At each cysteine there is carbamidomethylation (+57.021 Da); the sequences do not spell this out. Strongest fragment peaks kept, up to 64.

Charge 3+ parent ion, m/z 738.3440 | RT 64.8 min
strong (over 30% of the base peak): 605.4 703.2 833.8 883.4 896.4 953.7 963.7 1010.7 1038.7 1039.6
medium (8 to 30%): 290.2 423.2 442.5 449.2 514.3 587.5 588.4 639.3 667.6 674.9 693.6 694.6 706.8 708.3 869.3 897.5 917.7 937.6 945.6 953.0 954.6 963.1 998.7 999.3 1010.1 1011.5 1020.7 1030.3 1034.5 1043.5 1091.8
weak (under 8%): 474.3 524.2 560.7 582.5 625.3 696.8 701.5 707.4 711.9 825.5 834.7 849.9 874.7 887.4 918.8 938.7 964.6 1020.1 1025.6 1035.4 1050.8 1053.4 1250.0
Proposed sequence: HGLDNYRGYSLGNW[Dioxidation]VCAAK (confidence 85%)
Elemental formula: C96H141N29O30S
Precursor mass error: -0.8 ppm
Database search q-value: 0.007
Protein: Lysozyme C (LYZ, P00698)
Position in protein: 33-51
Taxon: Gallus gallus
Ions assigned:
| m/z | ion |
|---|---|
| 1038.7 | y18++ |
| 896.4 | y15++ or b8-NH3 |
| 833.8 | b14++ |
| 953.7 | y16++ |
| 883.4 | b15++ |
| 1010.1 | y17++ |
| 639.3 | b11++ |
| 998.7 | b17++ |
| 290.2 | b3-H2O |
| 937.6 | y8 |
| 449.2 | y4 |
| 423.2 | b4 |
| 963.1 | b16++ |
| 667.6 | b12++ |
| 582.5 | b10++ |
| 938.7 | y8 isotope |

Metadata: Sample species: Gallus gallus. Experimental condition: strain: Lohmann Tradition laying hens; material: egg vitelline membrane; time: 28 days storage; treatment: storage at 20 °C. The proteins had been digested by trypsin. Spectrometer: LTQ Orbitrap Velos. Expect fragment mass errors of up to 0.5 m/z.